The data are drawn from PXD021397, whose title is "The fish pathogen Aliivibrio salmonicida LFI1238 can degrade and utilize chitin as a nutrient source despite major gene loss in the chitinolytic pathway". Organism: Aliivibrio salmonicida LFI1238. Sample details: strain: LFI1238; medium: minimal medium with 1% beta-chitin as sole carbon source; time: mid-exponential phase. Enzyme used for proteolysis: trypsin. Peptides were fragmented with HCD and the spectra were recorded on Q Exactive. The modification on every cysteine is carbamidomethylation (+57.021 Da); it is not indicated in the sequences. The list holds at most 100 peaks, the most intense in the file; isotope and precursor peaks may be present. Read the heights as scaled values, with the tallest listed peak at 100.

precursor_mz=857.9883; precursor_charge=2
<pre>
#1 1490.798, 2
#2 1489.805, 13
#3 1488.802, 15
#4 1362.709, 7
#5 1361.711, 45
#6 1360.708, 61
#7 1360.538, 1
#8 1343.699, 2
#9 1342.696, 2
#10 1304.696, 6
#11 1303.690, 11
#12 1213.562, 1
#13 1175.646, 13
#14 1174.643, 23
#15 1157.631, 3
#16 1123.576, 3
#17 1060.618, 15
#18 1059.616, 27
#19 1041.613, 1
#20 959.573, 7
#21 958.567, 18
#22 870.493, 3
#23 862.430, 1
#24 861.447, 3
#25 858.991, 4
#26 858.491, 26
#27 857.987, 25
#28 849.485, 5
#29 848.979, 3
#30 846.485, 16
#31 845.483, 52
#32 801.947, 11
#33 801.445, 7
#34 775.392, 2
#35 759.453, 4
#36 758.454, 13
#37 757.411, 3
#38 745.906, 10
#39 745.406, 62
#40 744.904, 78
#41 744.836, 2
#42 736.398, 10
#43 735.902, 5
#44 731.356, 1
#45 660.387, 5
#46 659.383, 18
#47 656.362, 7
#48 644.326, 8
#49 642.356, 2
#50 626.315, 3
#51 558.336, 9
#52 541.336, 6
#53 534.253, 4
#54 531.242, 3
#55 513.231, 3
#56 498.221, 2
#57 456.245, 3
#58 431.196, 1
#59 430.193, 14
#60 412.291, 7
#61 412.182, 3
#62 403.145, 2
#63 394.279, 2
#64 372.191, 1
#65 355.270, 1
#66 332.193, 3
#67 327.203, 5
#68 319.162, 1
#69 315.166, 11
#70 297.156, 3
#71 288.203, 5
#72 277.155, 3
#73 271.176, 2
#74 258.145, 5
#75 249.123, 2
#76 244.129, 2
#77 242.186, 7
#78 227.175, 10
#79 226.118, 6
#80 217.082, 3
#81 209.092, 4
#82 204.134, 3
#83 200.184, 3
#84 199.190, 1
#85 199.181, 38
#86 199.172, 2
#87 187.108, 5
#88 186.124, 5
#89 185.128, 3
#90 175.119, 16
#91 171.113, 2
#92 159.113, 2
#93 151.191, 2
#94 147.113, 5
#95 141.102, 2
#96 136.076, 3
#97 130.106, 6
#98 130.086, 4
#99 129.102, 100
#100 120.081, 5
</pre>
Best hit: IIKGEDTISVTGNVLR, 99%
Modified residues: none
Theoretical neutral mass: 1713.9625 Da
Cleavages seen: 13 of 15
Stretches of unproven order: G12-V14
Peak annotations: 744.904 y14++ | 745.406 y14++ isotope | 1360.708 y13 | 845.483 y8 | 1361.711 y13 isotope | 199.181 a2 | 1059.616 y10 | 858.491 precursor++ isotope | 857.987 precursor++ | 1174.643 y11 | 958.567 y9 | 659.383 y6 | 175.119 y1 | 846.485 y8 isotope | 1060.618 y10 isotope | 1488.802 y14 | 430.193 KGED internal | 758.454 y7 | 1489.805 y14 isotope | 1175.646 y11 isotope | 1303.690 y12 | 315.166 KGE internal | 801.947 y15++ isotope | 745.906 y14++ 2nd isotope | 736.398 y14-NH3++ | 227.175 b2 | 558.336 y5 | 242.186 IK internal | 959.573 y9 isotope | 656.362 b6 | 1362.709 y13 2nd isotope | 412.291 b4 | 801.445 y15++ | 1304.696 y12 isotope | 541.336 b5 | 258.145 VTG internal | 288.203 y2 | 327.203 NVL internal | 735.902 y14-H2O++ | 660.387 y6 isotope | 849.485 precursor-H2O++ isotope | 186.124 KG internal | 187.108 SV internal | 858.991 precursor++ 2nd isotope | 759.453 y7 isotope | 848.979 precursor-H2O++ | 757.411 b7 | 200.184 a2 isotope | 870.493 b8 | 1157.631 b11 | 297.156 KGE-H2O internal | 217.082 DT internal | 394.279 b4-H2O | 642.356 y6-NH3 | 1342.696 y13-H2O | 271.176 y2-NH3 | 1343.699 y13-H2O isotope | 1490.798 y14 2nd isotope | 159.113 SV-CO internal | 403.145 GEDT internal | 1041.613 y10-H2O | 372.191 VTGN internal | 431.196 KGED internal isotope | 355.270 b3